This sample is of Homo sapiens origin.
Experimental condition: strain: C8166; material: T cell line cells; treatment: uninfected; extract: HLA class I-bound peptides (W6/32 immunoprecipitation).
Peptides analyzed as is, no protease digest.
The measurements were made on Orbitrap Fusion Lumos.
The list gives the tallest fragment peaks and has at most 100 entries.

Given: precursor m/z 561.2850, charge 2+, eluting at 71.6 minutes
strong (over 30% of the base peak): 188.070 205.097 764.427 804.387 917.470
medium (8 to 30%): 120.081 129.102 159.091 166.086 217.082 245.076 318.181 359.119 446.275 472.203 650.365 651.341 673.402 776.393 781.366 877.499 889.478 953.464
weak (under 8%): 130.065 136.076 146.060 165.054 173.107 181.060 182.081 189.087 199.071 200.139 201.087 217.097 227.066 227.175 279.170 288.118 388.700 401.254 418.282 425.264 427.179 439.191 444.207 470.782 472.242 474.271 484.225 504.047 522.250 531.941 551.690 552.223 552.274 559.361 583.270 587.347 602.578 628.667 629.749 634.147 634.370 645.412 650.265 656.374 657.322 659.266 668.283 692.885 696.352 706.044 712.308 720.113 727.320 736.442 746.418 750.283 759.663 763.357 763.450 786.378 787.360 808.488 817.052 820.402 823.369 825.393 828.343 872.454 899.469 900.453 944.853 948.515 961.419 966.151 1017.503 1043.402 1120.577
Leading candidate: DENIKGFIW
Probability: 99%
PTMs: none; Error: +0.1 ppm; Intensity explained: 52%; Backbone bonds with an ion: 6 of 8; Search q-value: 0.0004; Protein match: Chromodomain-helicase-DNA-binding protein 8 (CHD8, Q9HCK8); Location: 1497-1505; Species: Homo sapiens; Precursor neutral mass: 1120.555 Da
Interpreted peaks: 205.10 [y1], 804.39 [b7], 917.47 [b8], 359.12 [b3], 877.50 [y7], 446.28 [internal-IKGF], 217.08 [a2], 245.08 [b2], 889.48 [a8], 650.37 [y5], 159.09 [imm. W], 472.20 [b4], 120.08 [imm. F], 318.18 [y2], 776.39 [a7], 444.21 [a4], 900.45 [b8-NH3], 552.27 [p-H2O^2], 657.32 [b6], 763.45 [y6], 787.36 [b7-NH3], 786.38 [b7-H2O], 746.42 [y6-NH3], 227.07 [b2-H2O], 583.27 [b5-NH3]